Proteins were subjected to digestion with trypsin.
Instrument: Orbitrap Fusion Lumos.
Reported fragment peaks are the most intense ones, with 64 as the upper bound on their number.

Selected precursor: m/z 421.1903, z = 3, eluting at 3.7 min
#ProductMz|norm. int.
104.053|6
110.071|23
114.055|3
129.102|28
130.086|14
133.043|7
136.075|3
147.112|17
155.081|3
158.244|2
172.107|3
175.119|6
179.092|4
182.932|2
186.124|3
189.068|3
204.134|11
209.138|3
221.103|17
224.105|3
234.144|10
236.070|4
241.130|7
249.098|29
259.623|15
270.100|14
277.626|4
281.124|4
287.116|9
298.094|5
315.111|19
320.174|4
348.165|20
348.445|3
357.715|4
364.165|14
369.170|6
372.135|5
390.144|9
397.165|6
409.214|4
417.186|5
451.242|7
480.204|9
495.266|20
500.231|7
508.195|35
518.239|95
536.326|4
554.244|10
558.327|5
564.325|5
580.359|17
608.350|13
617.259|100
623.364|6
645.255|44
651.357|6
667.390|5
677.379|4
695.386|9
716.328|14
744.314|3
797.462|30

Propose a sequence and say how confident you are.
(pyro)-QHVC(cam)HVPGC(cam)GK - 0.99

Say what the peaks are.
147.112  y1
204.134  y2
364.165  y3
518.239  y5
259.623  y5(2+)
249.098  b2
348.165  b3
508.195  b4
645.255  b5
129.102  y1-18
130.086  y1-17
186.124  y2-18
369.170  y7-17(2+)
221.103  a2
320.174  a3
480.204  a4
617.259  a5
155.081  int. PG
270.100  int. C(cam)H-28
298.094  int. C(cam)H
315.111  int. PGC(cam)
372.135  int. PGC(cam)G
397.165  int. HVC(cam)
110.071  immonium H
133.043  immonium C(cam)

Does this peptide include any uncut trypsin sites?
It has none.

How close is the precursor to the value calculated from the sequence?
The expected m/z is 421.1903, making the error -0.1 ppm.